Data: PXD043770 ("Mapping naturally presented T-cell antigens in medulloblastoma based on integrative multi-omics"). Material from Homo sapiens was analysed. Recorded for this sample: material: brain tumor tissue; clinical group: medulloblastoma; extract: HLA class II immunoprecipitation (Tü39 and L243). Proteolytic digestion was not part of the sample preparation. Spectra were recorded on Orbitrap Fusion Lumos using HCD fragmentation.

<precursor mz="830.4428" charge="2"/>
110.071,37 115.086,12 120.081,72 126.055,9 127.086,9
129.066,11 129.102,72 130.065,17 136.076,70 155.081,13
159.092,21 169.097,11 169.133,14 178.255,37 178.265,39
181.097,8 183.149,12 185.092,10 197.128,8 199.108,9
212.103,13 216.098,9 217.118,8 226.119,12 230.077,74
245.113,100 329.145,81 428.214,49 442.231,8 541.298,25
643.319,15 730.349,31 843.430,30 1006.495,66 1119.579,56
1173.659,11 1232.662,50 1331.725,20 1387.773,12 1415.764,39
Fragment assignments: int AG = 129.066, imm Y = 136.076, int NP = 212.103, b_2 = 230.077, y_2 = 245.113, b_3 = 329.145, b_4 = 428.214, b_5 = 541.298, y_6 = 643.319, y_7 = 730.349, y_8 = 843.430, y_9 = 1006.495, y_10 = 1119.579, b_10 = 1173.659, y_11 = 1232.662, y_12 = 1331.725, a_13 = 1387.773, b_13 = 1415.764
Ranking:
#1 DNVVIIYLSRAGNPE (confidence 0.99)
Mods: none
Molecular formula: C73H118N20O24
Monoisotopic mass: 1658.8628 Da
Share of listed intensity explained: 63%
Protein match: Immunoglobulin superfamily containing leucine-rich repeat protein (ISLR, O14498)
Protein's organism: Homo sapiens
Residues the ladder does not order: D1-N2, A11-N13, P14-E15